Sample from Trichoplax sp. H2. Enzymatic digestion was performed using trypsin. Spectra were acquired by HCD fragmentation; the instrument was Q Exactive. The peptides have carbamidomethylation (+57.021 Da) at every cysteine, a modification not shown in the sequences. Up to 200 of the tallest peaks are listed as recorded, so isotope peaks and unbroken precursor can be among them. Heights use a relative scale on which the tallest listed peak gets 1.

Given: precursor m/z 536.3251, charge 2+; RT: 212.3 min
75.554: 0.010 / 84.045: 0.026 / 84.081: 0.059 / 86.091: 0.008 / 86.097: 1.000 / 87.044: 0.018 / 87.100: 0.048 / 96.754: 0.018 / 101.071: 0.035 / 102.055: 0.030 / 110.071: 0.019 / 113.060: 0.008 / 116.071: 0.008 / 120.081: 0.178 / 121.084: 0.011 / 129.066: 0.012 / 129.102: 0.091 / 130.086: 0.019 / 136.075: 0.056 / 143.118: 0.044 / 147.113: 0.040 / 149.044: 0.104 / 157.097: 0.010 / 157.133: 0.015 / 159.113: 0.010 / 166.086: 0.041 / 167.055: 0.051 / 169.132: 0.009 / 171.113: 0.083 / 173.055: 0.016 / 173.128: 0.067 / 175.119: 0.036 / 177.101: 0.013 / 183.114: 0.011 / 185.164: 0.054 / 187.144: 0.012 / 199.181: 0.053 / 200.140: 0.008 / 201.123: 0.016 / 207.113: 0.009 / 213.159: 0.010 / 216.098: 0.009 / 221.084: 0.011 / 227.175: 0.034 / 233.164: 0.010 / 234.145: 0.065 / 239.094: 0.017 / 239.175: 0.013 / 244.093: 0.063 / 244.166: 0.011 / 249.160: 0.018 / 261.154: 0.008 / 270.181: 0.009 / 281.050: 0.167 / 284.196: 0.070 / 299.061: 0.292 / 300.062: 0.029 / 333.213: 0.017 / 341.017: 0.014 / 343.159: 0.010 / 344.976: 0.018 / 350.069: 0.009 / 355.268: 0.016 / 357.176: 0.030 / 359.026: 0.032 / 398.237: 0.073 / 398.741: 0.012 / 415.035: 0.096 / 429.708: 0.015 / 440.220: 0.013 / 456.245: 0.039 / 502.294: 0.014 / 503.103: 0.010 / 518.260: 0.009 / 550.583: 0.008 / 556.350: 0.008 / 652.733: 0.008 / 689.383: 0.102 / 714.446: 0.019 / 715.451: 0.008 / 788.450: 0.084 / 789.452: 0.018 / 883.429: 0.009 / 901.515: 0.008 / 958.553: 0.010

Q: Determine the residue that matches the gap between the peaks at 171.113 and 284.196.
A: Observed difference: 113.083. Matching residue: leucine or isoleucine (L/I). Residue mass: 113.084.

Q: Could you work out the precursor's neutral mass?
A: Subtract 1.00728 from the m/z and multiply the result by 2: 1070.636 Da.

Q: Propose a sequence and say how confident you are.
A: LGLVDQLVSK (confidence 0.99)

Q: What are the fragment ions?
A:
84.05	Imm-Q-NH3
84.08	Imm-K-NH3
86.10	Imm-L/I
87.10	Imm-L/I M+1
101.07	Imm-Q
129.10	y1-H2O
130.09	y1-NH3
143.12	a2
147.11	y1
171.11	b2
185.16	internal LV-CO
213.16	internal LV
216.10	internal DQ-CO
234.15	y2
244.09	internal DQ
270.18	internal GLV
284.20	b3
333.21	y3
343.16	internal VDQ
357.18	internal DQL
456.25	internal LVDQ
556.35	y5-H2O
689.38	y6
788.45	y7
789.45	y7 M+1
958.55	y9

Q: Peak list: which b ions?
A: b2 and b3.

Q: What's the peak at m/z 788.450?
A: Identity of m/z 788.450: y7 - the last 7 residues (VDQLVSK), charge 1+.